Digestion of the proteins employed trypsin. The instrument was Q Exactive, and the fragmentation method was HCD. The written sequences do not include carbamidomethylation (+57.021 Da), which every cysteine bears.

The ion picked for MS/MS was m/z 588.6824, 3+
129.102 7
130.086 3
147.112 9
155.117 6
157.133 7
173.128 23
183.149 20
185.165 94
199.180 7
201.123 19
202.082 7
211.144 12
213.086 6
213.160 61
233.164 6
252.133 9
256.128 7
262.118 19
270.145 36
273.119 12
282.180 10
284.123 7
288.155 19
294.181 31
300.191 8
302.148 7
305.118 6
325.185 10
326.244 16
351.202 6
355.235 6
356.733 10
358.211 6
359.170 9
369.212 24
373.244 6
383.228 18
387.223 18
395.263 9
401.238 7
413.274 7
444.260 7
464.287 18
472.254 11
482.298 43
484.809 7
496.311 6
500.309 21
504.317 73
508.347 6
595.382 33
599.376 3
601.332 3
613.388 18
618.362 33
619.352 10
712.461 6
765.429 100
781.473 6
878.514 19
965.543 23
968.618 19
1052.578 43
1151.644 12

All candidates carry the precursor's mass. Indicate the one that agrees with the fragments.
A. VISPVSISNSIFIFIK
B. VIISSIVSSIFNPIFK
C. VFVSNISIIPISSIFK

B fits best. b and y ions matched: 4 for A, 15 for B and 2 for C.

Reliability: 99%
Fragment assignments: [(129.102, "y1-H2O"), (130.086, "y1-NH3"), (147.112, "y1"), (173.128, "int(IS-CO)"), (183.149, "int(PI-CO)"), (185.165, "a2"), (201.123, "int(IS)"), (211.144, "int(PI)"), (213.160, "b2"), (262.118, "int(FN)"), (270.145, "int(ISS-H2O)"), (282.180, "int(SIV-H2O)"), (288.155, "int(ISS)"), (294.181, "y2"), (300.191, "int(SIV)"), (325.185, "int(NPI)"), (326.244, "b3"), (358.211, "int(PIF)"), (359.170, "int(FNP)"), (387.223, "int(SSIV)"), (395.263, "b4-H2O"), (401.238, "int(IISS)"), (413.274, "b4"), (472.254, "int(IFNP)"), (482.298, "b5-H2O"), (500.309, "b5"), (504.317, "y4"), (595.382, "b6-H2O"), (601.332, "y5-NH3"), (613.388, "b6"), (618.362, "y5"), (712.461, "b7"), (765.429, "y6"), (878.514, "y7"), (965.543, "y8"), (1052.578, "y9"), (1151.644, "y10")]